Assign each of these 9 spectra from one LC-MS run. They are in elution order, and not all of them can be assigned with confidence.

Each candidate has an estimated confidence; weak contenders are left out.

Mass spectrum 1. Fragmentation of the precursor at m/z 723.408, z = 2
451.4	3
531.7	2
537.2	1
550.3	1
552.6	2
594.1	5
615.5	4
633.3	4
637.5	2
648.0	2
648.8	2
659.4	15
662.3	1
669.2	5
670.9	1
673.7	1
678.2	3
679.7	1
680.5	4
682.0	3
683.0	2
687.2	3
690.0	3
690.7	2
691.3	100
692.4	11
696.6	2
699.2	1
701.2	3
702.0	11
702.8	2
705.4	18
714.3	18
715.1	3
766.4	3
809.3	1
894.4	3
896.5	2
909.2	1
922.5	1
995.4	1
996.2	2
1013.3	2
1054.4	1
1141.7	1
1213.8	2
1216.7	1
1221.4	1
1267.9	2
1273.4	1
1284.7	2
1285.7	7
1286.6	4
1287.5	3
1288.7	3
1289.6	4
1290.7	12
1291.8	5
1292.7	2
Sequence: (+304.21)-SGTSEQTK(+304.21)
Reliability: probable, 85%
Other contenders: none in contention
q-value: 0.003 | Protein's organism: Homo sapiens
Ions assigned: y1 = 451.4 | y2 = 552.6 | y3 = 680.5 | b4 = 637.5 | b5 = 766.4 | b6 = 894.4 | precursor-18^2+ = 714.3

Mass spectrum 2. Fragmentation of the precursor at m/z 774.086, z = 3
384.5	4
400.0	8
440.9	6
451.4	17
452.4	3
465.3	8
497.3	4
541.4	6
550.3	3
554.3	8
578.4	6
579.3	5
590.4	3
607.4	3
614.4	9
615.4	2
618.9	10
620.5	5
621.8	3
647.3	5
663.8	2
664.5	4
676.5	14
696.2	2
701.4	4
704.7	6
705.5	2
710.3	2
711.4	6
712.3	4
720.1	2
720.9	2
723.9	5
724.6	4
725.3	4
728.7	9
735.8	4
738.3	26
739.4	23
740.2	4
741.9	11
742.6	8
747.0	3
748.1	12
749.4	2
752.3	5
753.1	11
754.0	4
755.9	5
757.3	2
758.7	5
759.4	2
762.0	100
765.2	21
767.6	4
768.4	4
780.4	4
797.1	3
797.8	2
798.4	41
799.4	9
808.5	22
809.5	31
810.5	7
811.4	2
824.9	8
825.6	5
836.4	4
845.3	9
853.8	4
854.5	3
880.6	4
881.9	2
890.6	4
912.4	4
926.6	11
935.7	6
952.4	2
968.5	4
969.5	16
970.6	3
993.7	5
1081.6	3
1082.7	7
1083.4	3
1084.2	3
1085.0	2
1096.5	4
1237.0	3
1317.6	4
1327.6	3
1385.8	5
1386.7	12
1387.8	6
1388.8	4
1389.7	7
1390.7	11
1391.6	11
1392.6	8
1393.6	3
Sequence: (+304.21)-VHPEIINEN(+0.98)GNPSYK(+304.21)
Reliability: secure, 98%
Other contenders: none in contention
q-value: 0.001 | Protein's organism: Homo sapiens
Ions assigned: y1 = 451.4 | y2 = 614.4 | y3 = 701.4 | y4 = 798.4 | y5 = 912.4 | y6 = 969.5 | y8^2+ = 607.4 | y9 = 1327.6 | y9^2+ = 664.5 | y10^2+ = 720.9 | y13^2+ = 890.6 | b2 = 541.4 | b5 = 880.6 | b6 = 993.7 | b7^2+ = 554.3 | b8^2+ = 618.9 | b9^2+ = 676.5 | b11^2+ = 762.0 | b10-18 = 1390.7 | b11-18^2+ = 753.1 | b14-18^2+ = 926.6 | b13-18^2+ or b13-17^2+ = 845.3 | y1 iso1 = 452.4 | y2 iso1 = 615.4 | y4 iso1 = 799.4 | y6 iso1 = 970.6 | b10-18 iso1 = 1391.6

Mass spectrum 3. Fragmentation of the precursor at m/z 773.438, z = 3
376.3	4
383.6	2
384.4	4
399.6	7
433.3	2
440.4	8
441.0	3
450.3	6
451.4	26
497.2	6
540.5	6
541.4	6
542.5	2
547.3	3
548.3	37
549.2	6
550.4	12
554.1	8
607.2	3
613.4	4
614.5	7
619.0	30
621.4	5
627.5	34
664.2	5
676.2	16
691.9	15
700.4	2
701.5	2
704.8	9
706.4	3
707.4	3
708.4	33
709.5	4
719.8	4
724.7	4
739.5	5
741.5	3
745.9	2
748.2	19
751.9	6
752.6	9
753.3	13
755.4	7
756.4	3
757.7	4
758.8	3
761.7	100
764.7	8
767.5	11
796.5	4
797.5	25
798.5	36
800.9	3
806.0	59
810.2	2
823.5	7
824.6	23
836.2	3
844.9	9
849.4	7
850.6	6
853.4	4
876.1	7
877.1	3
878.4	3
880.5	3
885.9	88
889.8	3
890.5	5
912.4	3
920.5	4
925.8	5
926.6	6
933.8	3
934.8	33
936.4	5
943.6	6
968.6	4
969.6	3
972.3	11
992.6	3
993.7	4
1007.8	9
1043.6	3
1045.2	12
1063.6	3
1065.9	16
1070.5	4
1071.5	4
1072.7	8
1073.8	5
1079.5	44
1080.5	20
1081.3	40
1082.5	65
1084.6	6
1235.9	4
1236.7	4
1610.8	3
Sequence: (+304.21)-AGN(+0.98)ASK(+304.21)DEIDSAVK(+304.21)
Reliability: secure, 99%
Other contenders: none in contention
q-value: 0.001 | Protein's organism: Homo sapiens
Ions assigned: y1 = 451.4 | y2 = 550.4 | y3 = 621.4 | y4 = 708.4 | y5 = 823.5 | y7 = 1065.9 | y11^2+ = 885.9 | y12^2+ = 943.6 | y13^2+ = 972.3 | b1 = 376.3 | b3 = 548.3 | b5 = 706.4 | b7^2+ = 627.5 | b8^2+ = 691.9 | b10 = 1610.8 | b10^2+ = 806.0 | b11^2+ = 849.4 | b13^2+ = 934.8 | precursor-18^3+ = 767.5 | b3 iso1 = 549.2 | y4 iso1 = 709.5

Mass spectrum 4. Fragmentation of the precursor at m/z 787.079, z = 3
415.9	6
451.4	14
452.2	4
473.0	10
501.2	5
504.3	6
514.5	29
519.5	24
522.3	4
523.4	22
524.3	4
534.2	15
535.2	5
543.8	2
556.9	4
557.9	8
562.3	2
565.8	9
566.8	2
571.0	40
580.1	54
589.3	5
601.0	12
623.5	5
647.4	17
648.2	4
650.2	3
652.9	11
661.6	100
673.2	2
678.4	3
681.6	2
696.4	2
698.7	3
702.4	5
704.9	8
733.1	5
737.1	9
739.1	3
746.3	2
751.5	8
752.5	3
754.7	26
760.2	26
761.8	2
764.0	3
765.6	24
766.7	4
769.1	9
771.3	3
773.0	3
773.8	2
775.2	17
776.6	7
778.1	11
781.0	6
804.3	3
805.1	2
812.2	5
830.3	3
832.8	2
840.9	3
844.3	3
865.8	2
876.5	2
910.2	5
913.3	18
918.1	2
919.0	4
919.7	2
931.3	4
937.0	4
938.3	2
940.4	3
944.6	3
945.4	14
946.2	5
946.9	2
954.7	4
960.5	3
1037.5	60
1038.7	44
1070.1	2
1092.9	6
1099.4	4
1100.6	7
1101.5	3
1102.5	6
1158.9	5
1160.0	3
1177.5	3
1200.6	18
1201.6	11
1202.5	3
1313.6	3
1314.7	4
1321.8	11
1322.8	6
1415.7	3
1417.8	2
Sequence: (+304.21)-FHLQNTLYPQYDPVYR with an M+1 precursor
Reliability: secure, 99%
Other contenders: none in contention
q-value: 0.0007 | Protein's organism: Homo sapiens
Ions assigned: y4 = 534.2 | y7 = 940.4 | y8 = 1037.5 | y8^2+ = 519.5 | y9 = 1200.6 | y9^2+ = 601.0 | y10 = 1313.6 | b2 = 589.3 | b3 = 702.4 | b5 = 944.6 | b5^2+ = 473.0 | b6^2+ = 523.4 | b7^2+ = 580.1 | b8 = 1321.8 | b8^2+ = 661.6 | b12^2+ = 913.3 | y4 iso1 = 535.2 | y8 iso1 = 1038.7 | y9 iso1 = 1201.6 | b8 iso1 = 1322.8

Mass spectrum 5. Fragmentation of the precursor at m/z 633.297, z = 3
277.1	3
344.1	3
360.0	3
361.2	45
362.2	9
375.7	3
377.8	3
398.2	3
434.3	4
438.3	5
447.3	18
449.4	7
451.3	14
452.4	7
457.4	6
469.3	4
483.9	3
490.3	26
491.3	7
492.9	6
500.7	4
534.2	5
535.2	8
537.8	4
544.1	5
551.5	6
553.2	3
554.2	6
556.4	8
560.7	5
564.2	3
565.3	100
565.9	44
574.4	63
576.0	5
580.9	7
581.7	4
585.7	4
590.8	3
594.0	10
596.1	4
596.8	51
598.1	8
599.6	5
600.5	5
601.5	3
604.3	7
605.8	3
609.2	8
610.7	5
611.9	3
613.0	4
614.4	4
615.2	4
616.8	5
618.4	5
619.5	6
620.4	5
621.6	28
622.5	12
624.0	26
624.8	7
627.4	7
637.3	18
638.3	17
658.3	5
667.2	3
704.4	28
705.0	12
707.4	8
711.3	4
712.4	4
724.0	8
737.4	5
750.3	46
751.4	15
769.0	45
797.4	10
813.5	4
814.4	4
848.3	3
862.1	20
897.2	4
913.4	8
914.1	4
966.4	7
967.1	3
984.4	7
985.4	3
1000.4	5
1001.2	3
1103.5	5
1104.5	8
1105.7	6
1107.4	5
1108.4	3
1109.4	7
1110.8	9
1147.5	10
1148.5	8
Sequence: (+304.21)-ETSDC(+57.02)SYLFEWR with an M+1 precursor
Reliability: secure, 99%
Other contenders: none in contention
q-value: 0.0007 | Protein's organism: Homo sapiens
Ions assigned: y2 = 361.2 | y3 = 490.3 | y4 = 637.3 | y5 = 750.3 | y6 = 913.4 | b1 = 434.3 | b4 = 737.4 | b6 = 984.4 | b7 = 1147.5 | b7^2+ = 574.4 | b9^2+ = 704.4 | b10^2+ = 769.0 | b11^2+ = 862.1 | b3-18 = 604.3 | b7-18^2+ = 565.3 | y2 iso1 = 362.2 | y3 iso1 = 491.3 | y5 iso1 = 751.4 | b6 iso1 = 985.4 | b7 iso1 = 1148.5

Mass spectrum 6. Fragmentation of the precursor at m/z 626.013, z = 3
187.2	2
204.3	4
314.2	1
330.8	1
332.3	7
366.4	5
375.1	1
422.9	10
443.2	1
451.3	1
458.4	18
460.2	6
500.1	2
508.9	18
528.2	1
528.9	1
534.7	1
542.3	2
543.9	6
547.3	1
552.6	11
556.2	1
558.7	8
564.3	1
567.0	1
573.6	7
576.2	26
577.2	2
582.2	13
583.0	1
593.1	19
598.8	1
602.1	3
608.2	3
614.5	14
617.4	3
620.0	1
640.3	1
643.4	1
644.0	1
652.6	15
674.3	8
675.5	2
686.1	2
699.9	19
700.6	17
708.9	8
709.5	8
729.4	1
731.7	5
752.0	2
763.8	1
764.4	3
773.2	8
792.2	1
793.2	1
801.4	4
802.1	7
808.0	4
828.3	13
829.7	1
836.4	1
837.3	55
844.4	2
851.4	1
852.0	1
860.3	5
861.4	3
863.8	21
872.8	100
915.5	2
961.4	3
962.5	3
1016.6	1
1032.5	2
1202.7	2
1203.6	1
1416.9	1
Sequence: (+304.21)-NQLALATWTIQGAAN
Reliability: probable, 90%
Other contenders: none in contention
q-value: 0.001 | Protein's organism: Homo sapiens
Ions assigned: y2 = 204.3 | y4 = 332.3 | y5 = 460.2 | y7 = 674.3 | y8 = 860.3 | y9 = 961.4 | b4 = 731.7 | b5 = 844.4 | b5^2+ = 422.9 | b6^2+ = 458.4 | b7^2+ = 508.9 | b8 = 1202.7 | b8^2+ = 602.1 | b9^2+ = 652.6 | b10^2+ = 708.9 | b11^2+ = 773.2 | b12^2+ = 801.4 | b13^2+ = 837.3 | b14^2+ = 872.8 | b8-18^2+ = 593.1 | b10-18^2+ = 699.9 | b13-18^2+ = 828.3 | b14-18^2+ = 863.8 | y7 iso1 = 675.5 | b8 iso1 = 1203.6

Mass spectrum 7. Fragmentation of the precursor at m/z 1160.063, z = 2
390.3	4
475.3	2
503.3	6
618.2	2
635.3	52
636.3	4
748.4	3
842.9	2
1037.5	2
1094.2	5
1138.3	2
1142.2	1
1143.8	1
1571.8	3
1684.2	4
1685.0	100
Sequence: (+304.21)-VFIM(+15.99)DNC(+57.02)EELIPEYLN
Reliability: uncertain, 60%
Other contenders: none in contention
Ions assigned: y5 = 635.3 | y6 = 748.4 | b10 = 1571.8 | b11 = 1685.0 | y5-17 = 618.2 | y5 iso1 = 636.3

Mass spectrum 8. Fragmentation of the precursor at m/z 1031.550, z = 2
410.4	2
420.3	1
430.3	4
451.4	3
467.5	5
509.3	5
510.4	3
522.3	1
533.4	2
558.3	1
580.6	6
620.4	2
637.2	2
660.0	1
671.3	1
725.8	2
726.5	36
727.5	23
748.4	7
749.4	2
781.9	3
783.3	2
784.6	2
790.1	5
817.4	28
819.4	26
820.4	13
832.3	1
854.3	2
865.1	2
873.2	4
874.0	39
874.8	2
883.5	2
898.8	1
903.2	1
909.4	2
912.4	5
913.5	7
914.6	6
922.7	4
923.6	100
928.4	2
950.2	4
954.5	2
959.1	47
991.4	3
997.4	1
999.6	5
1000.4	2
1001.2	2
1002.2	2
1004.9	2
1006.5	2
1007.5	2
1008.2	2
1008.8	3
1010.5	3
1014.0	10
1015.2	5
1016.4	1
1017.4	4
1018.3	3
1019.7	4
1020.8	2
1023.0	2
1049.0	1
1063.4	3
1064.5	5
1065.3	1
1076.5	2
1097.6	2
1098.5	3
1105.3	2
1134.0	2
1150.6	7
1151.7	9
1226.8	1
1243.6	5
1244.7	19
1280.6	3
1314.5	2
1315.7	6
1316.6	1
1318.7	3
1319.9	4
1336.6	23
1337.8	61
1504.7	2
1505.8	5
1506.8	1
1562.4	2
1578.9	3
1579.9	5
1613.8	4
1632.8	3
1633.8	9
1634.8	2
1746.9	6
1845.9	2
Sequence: (+304.21)-DLSQAPFSWPAGALVAQ
Reliability: secure, 99%
Other contenders: none in contention
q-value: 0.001 | Protein's organism: Homo sapiens
Ions assigned: y4 = 430.3 | y6 = 558.3 | y8 = 726.5 | y9 = 912.4 | y10 = 999.6 | y12 = 1243.6 | b4 = 748.4 | b5 = 819.4 | b7 = 1063.4 | b8 = 1150.6 | b9 = 1336.6 | b13 = 1632.8 | b9-18 = 1318.7 | b4 iso1 = 749.4 | b5 iso1 = 820.4 | y10 iso1 = 1000.4

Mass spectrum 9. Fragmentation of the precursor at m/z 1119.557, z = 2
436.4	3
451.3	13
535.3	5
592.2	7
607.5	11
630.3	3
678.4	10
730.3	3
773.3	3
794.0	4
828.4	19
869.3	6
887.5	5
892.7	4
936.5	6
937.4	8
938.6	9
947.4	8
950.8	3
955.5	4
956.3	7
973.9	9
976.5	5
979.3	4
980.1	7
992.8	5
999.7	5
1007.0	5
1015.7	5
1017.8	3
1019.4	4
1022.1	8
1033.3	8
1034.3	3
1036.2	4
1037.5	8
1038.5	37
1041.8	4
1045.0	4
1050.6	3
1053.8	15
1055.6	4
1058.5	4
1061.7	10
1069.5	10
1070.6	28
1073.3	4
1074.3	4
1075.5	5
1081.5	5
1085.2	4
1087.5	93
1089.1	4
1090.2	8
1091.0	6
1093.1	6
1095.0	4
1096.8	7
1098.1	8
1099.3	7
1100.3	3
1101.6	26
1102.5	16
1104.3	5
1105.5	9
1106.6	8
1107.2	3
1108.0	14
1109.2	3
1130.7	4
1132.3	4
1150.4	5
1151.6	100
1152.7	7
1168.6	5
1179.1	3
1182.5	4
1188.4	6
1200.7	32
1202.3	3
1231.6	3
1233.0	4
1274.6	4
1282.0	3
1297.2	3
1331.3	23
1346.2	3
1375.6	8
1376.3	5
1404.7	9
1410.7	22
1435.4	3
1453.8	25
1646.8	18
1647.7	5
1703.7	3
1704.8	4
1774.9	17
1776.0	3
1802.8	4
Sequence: (+304.21)-MGS(+79.97)PAPLLPGDLLGGGSDSI
Reliability: probable, 85%
Other contenders: none in contention
Protein's organism: Homo sapiens
Ions assigned: y6 = 535.3 | y7 = 592.2 | y12 = 1087.5 | y13 = 1200.7 | y15 = 1410.7 | y19 = 1802.8 | b1 = 436.4 | b5 = 828.4 | b7 = 1038.5 | b8 = 1151.6 | b13 = 1646.8 | y12-18 = 1069.5 | y19-98 = 1704.8 | b5-98 = 730.3 | precursor-98^2+ = 1070.6 | b8 iso1 = 1152.7 | b13 iso1 = 1647.7

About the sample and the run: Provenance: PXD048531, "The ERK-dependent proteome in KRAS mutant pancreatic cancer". Sample source (organism): Homo sapiens. Sample details: material: cultured cells; health: pancreatic ductal adenocarcinoma (KRAS mutant); extract: total peptides (global proteome); multiplexed conditions: SCH772984 1 uM vs vehicle (DMSO), 1 h and 24 h; fraction: 16. Proteolysis: trypsin. Instrument: Orbitrap Fusion Lumos (fragmentation by CID). MS2 resolution: low (0.5 m/z tolerance).